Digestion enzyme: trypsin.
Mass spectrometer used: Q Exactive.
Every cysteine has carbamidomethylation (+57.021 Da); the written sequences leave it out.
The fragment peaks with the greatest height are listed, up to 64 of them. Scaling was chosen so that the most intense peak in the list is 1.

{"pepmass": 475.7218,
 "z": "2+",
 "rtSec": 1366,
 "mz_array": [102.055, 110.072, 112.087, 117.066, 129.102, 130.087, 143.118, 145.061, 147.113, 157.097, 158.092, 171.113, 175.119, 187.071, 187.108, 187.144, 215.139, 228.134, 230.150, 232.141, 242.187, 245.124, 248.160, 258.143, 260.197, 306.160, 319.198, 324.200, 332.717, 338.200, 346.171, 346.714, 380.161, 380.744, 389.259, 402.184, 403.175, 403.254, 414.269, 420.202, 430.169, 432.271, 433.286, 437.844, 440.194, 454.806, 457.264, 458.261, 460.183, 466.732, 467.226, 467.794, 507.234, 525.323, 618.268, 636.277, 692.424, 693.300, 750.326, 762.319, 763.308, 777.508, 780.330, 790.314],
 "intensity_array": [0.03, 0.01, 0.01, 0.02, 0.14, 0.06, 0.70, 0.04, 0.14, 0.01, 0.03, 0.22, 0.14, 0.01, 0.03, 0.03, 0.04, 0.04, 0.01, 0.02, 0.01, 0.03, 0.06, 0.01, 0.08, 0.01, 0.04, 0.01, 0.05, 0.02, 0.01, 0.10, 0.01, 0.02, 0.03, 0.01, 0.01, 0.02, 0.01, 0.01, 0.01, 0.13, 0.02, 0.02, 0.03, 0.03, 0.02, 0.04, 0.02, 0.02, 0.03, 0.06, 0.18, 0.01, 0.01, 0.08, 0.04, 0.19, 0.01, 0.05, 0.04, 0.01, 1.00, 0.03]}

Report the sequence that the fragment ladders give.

Precursor neutral mass is 949.429 Da (m/z 475.7218, charge state 2+).

The y-ion series, read from the C-terminus, with a start of 19.018 (water plus a proton):
y1 175.119: +156.101 = R
y2 306.160: +131.041 = M
y3 420.202: +114.042 = N
y4 507.234: +87.032 = S
y5 636.277: +129.043 = E
y6 693.300: +57.023 = G
y7 780.330: +87.030 = S
Spacing between the final y ion and MH+: 170.11 = possibly A + V, or G + L/I (order not shown)

From a start of one proton (1.007), the b ions read from the N-terminal end:
b2 171.113: +170.106 = possibly A + V, or G + L/I (order not shown)
b3 258.143: +87.030 = S

These singly charged ions give only part of the sequence: (170.106 Da)SGESNMR.

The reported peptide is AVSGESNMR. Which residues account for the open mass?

170.106 Da is AV, whose residues add up to 170.106.
Peptide mass: 949.429 Da (calculated).

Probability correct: 99%
Peak identities:
780.330,y7
143.118,a2
171.113,b2
693.300,y6
507.234,y4
175.119,y1
636.277,y5
762.319,y7-H2O
145.061,int. SG
763.308,y7-NH3
158.092,y1-NH3
187.108,int. VS
102.055,immonium E
117.066,int. SG-CO
618.268,y5-H2O
420.202,y3
403.175,y3-NH3
230.150,a3
306.160,y2
187.071,int. GE
258.143,b3
112.087,immonium R-NH3